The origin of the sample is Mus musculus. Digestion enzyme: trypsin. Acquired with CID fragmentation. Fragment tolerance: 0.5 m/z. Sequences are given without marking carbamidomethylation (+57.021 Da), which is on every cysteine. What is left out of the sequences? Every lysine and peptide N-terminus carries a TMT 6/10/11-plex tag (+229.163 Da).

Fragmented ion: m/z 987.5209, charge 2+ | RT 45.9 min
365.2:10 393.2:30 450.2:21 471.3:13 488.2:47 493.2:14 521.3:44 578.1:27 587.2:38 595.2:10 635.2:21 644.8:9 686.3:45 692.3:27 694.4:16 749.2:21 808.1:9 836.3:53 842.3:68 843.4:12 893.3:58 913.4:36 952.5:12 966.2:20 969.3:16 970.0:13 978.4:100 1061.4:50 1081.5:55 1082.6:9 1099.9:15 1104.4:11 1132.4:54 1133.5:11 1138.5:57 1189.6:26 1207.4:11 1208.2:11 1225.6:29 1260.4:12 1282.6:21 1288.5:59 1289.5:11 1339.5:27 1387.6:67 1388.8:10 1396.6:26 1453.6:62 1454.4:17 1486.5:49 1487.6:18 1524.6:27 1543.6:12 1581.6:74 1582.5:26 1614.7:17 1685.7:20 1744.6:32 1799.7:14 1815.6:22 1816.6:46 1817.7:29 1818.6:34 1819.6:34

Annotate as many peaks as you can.
- 488.2: y6
- 587.2: y7 +V
- 686.3: y8 +V
- 842.3: y10 +GV
- 913.4: y11 +A
- 1081.5: y13 +PA
- 1138.5: y14 +G
- 1225.6: y15 +S
- 1282.6: y16 +G
- 1339.5: y17 +G
- 1396.6: y18 +G
- 1453.6: y19 +G
- 1524.6: y20 +A
- 1581.6: y21 +G
- 393.2: b1 +Y
- 450.2: b2 +G
- 521.3: b3 +A
- 578.1: b4 +G
- 635.2: b5 +G
- 692.3: b6 +G
- 749.2: b7 +G
- 836.3: b8 +S
- 893.3: b9 +G
- 1061.4: b11 +PA
- 1132.4: b12 +A
- 1189.6: b13 +G
- 1288.5: b14 +V
- 1387.6: b15 +V
- 1486.5: b16 +V
- 1543.6: b17 +G
- 1614.7: b18 +A
- 1685.7: b19 +A
- 1799.7: b21 +GG
- 365.2: a1
- 493.2: a3
- 1104.4: a12
- 978.4: parent-H2O^2
- 843.4: y10 isotope
- 1082.6: y13 isotope
- 1133.5: b12 isotope
- 1289.5: b14 isotope
- 1454.4: y19 isotope
- 1487.6: b16 isotope
- 1582.5: y21 isotope

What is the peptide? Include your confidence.
YGAGGGGSGPAAGVVVGAAGGR
Assignment confidence: 0.99

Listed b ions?
b1, b2, b3, b4, b5, b6, b7, b8, b9, b11, b12, b13, b14, b15, b16, b17, b18, b19 and b21.